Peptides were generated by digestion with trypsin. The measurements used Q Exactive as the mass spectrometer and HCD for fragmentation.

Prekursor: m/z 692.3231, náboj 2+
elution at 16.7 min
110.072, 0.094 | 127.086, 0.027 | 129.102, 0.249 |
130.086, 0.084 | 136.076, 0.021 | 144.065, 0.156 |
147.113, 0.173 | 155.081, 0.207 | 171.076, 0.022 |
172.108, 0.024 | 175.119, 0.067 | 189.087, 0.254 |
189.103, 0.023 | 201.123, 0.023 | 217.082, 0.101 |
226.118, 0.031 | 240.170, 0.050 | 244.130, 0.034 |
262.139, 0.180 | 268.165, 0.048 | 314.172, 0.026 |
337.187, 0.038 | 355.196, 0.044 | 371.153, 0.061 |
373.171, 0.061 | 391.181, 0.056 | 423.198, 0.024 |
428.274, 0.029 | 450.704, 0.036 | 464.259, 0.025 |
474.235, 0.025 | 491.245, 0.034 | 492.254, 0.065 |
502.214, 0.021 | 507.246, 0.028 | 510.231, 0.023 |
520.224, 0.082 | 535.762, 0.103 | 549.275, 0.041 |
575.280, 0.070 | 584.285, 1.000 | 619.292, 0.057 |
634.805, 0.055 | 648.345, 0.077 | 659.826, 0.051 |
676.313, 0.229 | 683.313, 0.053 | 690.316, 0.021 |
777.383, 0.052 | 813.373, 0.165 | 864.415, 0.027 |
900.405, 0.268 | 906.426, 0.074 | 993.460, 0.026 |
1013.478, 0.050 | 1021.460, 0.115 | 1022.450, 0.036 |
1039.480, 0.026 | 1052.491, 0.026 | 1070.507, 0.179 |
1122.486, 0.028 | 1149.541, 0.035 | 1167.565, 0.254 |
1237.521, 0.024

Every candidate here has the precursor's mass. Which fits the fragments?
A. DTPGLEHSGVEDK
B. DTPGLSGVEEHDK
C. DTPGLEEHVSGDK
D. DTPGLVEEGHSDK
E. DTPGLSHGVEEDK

E - DTPGLSHGVEEDK. Matched b and y ions per candidate: 17 for A, 16 for B, 15 for C, 15 for D and 21 for E.

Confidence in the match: near certain
Interpreted peaks:
imm(H): 110.07
int. PG-CO: 127.09
y1-H2O+: 129.10
y1-NH3+: 130.09
y1+: 147.11
int. PG: 155.08
a2+: 189.09
int. LS: 201.12
b2+: 217.08
y2-H2O+: 244.13
y2+: 262.14
int. PGL: 268.17
int. PGLS: 355.20
b4+: 371.15
y3-H2O+: 373.17
y3+: 391.18
int. HGVE: 423.20
y8++: 450.70
int. PGLSH: 492.25
y4-H2O+: 502.21
y9++: 507.25
y4+: 520.22
y10++: 535.76
int. PGLSHG: 549.28
y11-H2O++: 575.28
y11++: 584.29
y5+: 619.29
y12++: 634.81
y6+: 676.31
prec-H2O++: 683.31
b7-H2O+: 690.32
y7+: 813.37
b9+: 864.42
y8+: 900.41
b10+: 993.46
y9+: 1013.48
y10-H2O+: 1052.49
y10+: 1070.51
y11-H2O+: 1149.54
y11+: 1167.57
b12+: 1237.52